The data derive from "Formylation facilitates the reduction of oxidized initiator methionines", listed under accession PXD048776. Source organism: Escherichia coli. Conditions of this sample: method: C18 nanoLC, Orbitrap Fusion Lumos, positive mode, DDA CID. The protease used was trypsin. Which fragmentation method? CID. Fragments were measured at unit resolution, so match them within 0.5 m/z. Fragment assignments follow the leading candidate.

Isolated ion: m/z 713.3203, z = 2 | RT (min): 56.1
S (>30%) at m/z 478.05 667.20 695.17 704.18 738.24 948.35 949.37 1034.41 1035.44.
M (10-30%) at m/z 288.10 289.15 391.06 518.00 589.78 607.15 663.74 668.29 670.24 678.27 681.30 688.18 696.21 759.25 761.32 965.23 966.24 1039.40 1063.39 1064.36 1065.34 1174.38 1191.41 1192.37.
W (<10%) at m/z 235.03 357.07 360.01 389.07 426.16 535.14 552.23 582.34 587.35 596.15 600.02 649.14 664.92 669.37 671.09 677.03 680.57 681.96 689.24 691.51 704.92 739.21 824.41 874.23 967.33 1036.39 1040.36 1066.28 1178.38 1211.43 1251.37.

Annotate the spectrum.
389.07,y3 +LTR
552.23,y4 +M(diox)
667.20,y5 +D
738.24,y6 +A
426.16,y7²⁺ +I
948.35,y8 +P
1063.39,y9 +D
1191.41,y10 +Q
596.15,y10²⁺
235.03,b2 +SM(ox)
478.05,b4 +QD
688.18,b6 +PI
759.25,b7 +A
874.23,b8 +D
1251.37,b11 +M(diox)LT
535.14,y4-NH3
649.14,y5-H2O
587.35,y10-H2O²⁺
670.24,b6-H2O or y11²⁺
704.18,p-H2O²⁺
668.29,y5 isotope
689.24,b6 isotope
739.21,y6 isotope
949.37,y8 isotope
1192.37,y10 isotope

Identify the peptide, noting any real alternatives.
SM(ox)QDPIADM(diox)LTR (probable, 90%)

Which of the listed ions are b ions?
b2, b4, b6, b7, b8 and b11.